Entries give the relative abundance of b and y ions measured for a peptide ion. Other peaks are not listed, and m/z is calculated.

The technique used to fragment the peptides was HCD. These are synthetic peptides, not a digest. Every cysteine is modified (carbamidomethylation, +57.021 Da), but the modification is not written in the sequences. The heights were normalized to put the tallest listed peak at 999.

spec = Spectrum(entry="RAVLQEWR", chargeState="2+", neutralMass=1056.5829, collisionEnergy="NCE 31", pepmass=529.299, mz_values=[175.119, 228.146, 327.214, 349.203, 361.198, 440.298, 442.243, 490.241, 568.357, 618.299, 697.399, 731.383, 830.452, 883.478, 901.489], intensity_values=[250, 20, 30, 10, 999, 60, 10, 20, 120, 30, 909, 70, 90, 140, 210], ann=["y1", "b2", "b3", "b6++", "y2", "b4", "b7++", "y3", "b5", "y4", "b6", "y5", "y6", "b7", "y7"])

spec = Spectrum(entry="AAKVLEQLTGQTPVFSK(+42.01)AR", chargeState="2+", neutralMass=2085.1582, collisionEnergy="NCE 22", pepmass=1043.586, mz_values=[175.119, 246.156, 370.245, 483.329, 503.294, 612.372, 650.362, 740.430, 846.483, 853.514, 947.531, 954.562, 972.549, 1011.583, 1075.589, 1132.611, 1139.642, 1233.659, 1240.690, 1346.743, 1436.811, 1474.801, 1583.879, 1603.844], intensity_values=[90, 80, 210, 110, 260, 210, 270, 90, 999, 470, 689, 799, 200, 240, 240, 709, 599, 779, 629, 260, 100, 340, 80, 120], ann=["y1", "y2", "b4", "b5", "y4", "b6", "y5", "b7", "y7", "b8", "y8", "b9", "y17++", "b10", "y9", "y10", "b11", "y11", "b12", "y12", "b14", "y13", "b15", "y14"])

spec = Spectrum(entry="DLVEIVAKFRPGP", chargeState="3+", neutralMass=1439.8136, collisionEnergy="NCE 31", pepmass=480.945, mz_values=[213.627, 229.118, 328.187, 351.208, 386.727, 426.246, 436.261, 457.229, 492.803, 557.324, 570.313, 573.314, 586.345, 606.859, 701.409, 740.419, 772.446, 871.515, 984.599, 1113.641], intensity_values=[50, 829, 80, 70, 70, 480, 250, 40, 390, 579, 30, 390, 20, 999, 280, 20, 460, 270, 80, 20], ann=["y4++", "b2", "b3", "y6++", "y7++", "y4", "y8++", "b4", "y9++", "y10++", "b5", "y5", "b10++", "y11++", "y6", "b7", "y7", "y8", "y9", "y10"])

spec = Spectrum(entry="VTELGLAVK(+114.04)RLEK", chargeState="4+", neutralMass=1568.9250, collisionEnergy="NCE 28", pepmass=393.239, mz_values=[147.113, 201.123, 276.155, 319.866, 330.166, 357.561, 389.239, 394.243, 414.263, 443.250, 443.777, 479.296, 490.959, 500.271, 535.838, 545.341, 564.348, 613.356, 620.890, 647.896, 685.412, 783.461, 787.478, 886.547, 957.584], intensity_values=[90, 60, 30, 30, 40, 20, 20, 80, 20, 30, 320, 999, 20, 90, 180, 40, 549, 20, 579, 10, 90, 10, 120, 50, 40], ann=["y1", "b2", "y2", "y7+++", "b3", "y8+++", "y3", "y5++", "y10+++", "b4", "y6++", "y7++", "y12+++", "b5", "y8++", "y4", "y9++", "b6", "y10++", "b11++", "y11++", "b8", "y5", "y6", "y7"])

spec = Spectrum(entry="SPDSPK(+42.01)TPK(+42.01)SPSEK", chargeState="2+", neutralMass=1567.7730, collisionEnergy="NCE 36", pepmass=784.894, mz_values=[147.113, 185.092, 276.155, 300.119, 363.187, 387.151, 407.719, 460.240, 543.295, 547.272, 591.822, 635.338, 654.309, 717.378, 755.357, 814.430, 915.478, 1085.584, 1182.636, 1269.668, 1384.695], intensity_values=[70, 230, 80, 470, 90, 170, 10, 549, 10, 380, 240, 10, 40, 60, 40, 999, 420, 110, 340, 80, 40], ann=["y1", "b2", "y2", "b3", "y3", "b4", "y7++", "y4", "y9++", "y5", "y10++", "y11++", "b6", "y6", "b7", "y7", "y8", "y9", "y10", "y11", "y12"])

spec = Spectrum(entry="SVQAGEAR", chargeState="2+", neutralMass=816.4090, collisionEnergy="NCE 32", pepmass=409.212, mz_values=[175.119, 187.108, 216.614, 246.156, 252.132, 315.166, 316.162, 375.199, 432.220, 503.257, 631.316], intensity_values=[230, 280, 30, 599, 30, 90, 20, 60, 460, 699, 999], ann=["y1", "b2", "y4++", "y2", "y5++", "b3", "y6++", "y3", "y4", "y5", "y6"])

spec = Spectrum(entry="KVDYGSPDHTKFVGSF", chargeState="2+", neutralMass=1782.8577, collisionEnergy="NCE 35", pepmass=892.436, mz_values=[166.086, 228.171, 253.118, 310.140, 343.198, 409.208, 500.230, 506.261, 550.754, 556.277, 563.282, 567.783, 611.299, 614.801, 650.314, 684.372, 688.336, 737.870, 747.367, 766.381, 778.854, 785.419, 809.897, 862.394, 922.478, 999.453, 1100.501, 1134.558, 1228.596, 1278.611, 1375.664], intensity_values=[695, 391, 521, 261, 999, 217, 217, 217, 174, 130, 130, 130, 87, 391, 434, 434, 478, 434, 130, 261, 130, 217, 130, 478, 348, 261, 304, 304, 130, 130, 87], ann=["y1", "b2", "y2", "y3", "b3", "y4", "b9++", "b4", "b10++", "y5", "b5", "y10++", "y11++", "b11++", "b6", "y6", "b12++", "b13++", "b7", "b14++", "y14++", "y7", "b15++", "b8", "y8", "b9", "b10", "y10", "b11", "y12", "b12"])

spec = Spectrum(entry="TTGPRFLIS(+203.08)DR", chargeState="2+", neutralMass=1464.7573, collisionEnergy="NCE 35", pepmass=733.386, mz_values=[175.119, 203.103, 290.146, 513.278, 580.257, 603.828, 632.338, 682.862, 693.341, 773.430, 806.425, 886.515, 953.494, 1176.626, 1263.669, 1291.653], intensity_values=[410, 30, 30, 40, 20, 20, 999, 10, 30, 20, 30, 30, 50, 10, 30, 130], ann=["y1", "b2", "y2", "b5", "y3", "y8++", "y9++", "y10++", "y4", "b7", "y5", "b8", "y6", "b9", "y9", "b10"])

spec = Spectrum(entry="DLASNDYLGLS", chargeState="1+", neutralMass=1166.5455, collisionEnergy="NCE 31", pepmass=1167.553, mz_values=[229.118, 300.155, 387.187, 501.230, 616.257, 779.321, 892.405, 949.426], intensity_values=[999, 999, 328, 234, 937, 702, 156, 515], ann=["b2", "b3", "b4", "b5", "b6", "b7", "b8", "b9"])

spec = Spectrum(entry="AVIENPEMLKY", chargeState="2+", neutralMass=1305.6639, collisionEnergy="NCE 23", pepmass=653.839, mz_values=[171.113, 182.081, 284.197, 310.176, 390.702, 413.239, 423.260, 447.723, 512.244, 527.282, 554.301, 563.302, 568.786, 618.321, 683.343, 753.378, 780.396, 884.418, 894.439, 997.502, 1023.482, 1125.597, 1136.566], intensity_values=[689, 140, 360, 719, 10, 220, 140, 60, 20, 190, 110, 60, 999, 70, 20, 40, 569, 110, 519, 250, 629, 20, 659], ann=["b2", "y1", "b3", "y2", "y6++", "b4", "y3", "y7++", "y8++", "b5", "y4", "b10++", "y9++", "y10++", "y5", "b7", "y6", "b8", "y7", "b9", "y8", "b10", "y9"])

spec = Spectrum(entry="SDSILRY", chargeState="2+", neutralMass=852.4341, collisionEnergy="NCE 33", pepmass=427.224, mz_values=[182.081, 203.066, 290.098, 338.182, 451.266, 564.350, 651.382, 672.367, 766.409], intensity_values=[50, 390, 100, 150, 769, 280, 999, 20, 170], ann=["y1", "b2", "b3", "y2", "y3", "y4", "y5", "b6", "y6"])